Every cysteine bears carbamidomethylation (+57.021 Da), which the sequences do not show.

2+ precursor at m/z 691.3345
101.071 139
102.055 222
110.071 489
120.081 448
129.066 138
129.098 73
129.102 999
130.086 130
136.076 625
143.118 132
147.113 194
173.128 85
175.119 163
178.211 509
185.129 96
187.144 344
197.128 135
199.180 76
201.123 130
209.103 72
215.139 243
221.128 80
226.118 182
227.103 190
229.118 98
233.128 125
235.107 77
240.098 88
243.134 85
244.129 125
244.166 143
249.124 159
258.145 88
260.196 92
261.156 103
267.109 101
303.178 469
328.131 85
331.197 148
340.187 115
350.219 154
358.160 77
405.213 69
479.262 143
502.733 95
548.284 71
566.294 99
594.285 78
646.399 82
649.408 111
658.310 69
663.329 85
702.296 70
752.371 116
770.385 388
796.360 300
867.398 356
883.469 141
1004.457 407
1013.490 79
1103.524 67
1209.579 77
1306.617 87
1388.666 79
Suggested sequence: none found

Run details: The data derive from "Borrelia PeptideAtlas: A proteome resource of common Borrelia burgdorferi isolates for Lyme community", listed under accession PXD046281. Sample origin: Borreliella burgdorferi. Sample details: run type: fraction series; strain: B31-5A4; extract: total proteome, high pH reversed-phase fractionation; fraction: fraction 5.